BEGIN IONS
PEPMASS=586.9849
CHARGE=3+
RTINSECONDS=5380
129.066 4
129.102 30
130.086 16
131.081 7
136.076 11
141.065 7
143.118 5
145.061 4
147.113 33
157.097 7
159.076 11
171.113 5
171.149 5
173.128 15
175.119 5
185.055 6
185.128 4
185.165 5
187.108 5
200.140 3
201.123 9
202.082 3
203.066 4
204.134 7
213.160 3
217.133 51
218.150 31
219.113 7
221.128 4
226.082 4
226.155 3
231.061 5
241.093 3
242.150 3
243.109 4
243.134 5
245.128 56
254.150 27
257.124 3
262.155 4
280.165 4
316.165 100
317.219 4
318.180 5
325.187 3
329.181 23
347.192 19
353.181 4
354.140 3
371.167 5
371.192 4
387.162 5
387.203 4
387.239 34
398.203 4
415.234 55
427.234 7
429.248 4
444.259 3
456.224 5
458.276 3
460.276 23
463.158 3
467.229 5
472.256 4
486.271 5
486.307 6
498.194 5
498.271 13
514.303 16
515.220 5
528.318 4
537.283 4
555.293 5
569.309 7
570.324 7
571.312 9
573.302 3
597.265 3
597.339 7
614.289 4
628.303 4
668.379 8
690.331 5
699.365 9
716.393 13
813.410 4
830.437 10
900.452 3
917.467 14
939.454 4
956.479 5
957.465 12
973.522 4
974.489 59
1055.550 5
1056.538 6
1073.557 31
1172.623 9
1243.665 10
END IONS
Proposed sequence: ASIPFAVVGSNQQIEAK
Confidence: secure
Alternative assignments: none found
Mods: none | Chemical formula: C78H127N21O25 | Precursor mass error: +0.9 ppm | Matched intensity: 77% | Backbone bonds with an ion: 12 of 16 | Protein: Septin (septin2, A0A8C4DQM8) | Position in protein: 236-252 | Taxon: Dicentrarchus labrax | Measured neutral mass: 1757.933 Da
Assignments: 129.102 -> y1-H2O; 130.086 -> y1-NH3; 131.081 -> a2; 141.065 -> b2-H2O; 143.118 -> AV-CO internal; 145.061 -> GS internal; 147.113 -> y1; 157.097 -> VG internal; 159.076 -> b2; 171.113 -> AV internal; 200.140 -> y2-H2O; 201.123 -> y2-NH3; 202.082 -> SN internal; 217.133 -> PF-CO internal; 218.150 -> y2; 219.113 -> FA internal; 242.150 -> QI internal; 243.109 -> NQ internal; 243.134 -> IE internal; 245.128 -> PF internal; 254.150 -> b3-H2O; 257.124 -> QQ internal; 316.165 -> PFA internal; 318.180 -> FAV internal; 329.181 -> y3-H2O; 347.192 -> y3; 353.181 -> QIE-H2O internal; 371.167 -> NQQ internal; 371.192 -> QIE internal; 387.162 -> GSNQ internal; 415.234 -> PFAV internal; 429.248 -> IPFA internal; 460.276 -> y4; 498.271 -> b5-H2O; 514.303 -> PFAVV internal; 537.283 -> y10++; 569.309 -> b6-H2O; 570.324 -> y5-H2O; 571.312 -> y5-NH3; 668.379 -> b7-H2O; 699.365 -> y6-NH3; 716.393 -> y6; 813.410 -> y7-NH3; 830.437 -> y7; 917.467 -> y8; 956.479 -> y9-H2O; 957.465 -> y9-NH3; 974.489 -> y9; 1055.550 -> y10-H2O; 1056.538 -> y10-NH3; 1073.557 -> y10; 1172.623 -> y11; 1243.665 -> y12

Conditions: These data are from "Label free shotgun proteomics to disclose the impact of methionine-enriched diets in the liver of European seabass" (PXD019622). The sample material stems from Dicentrarchus labrax. The peptides result from digestion with trypsin. Which instrument? Q Exactive.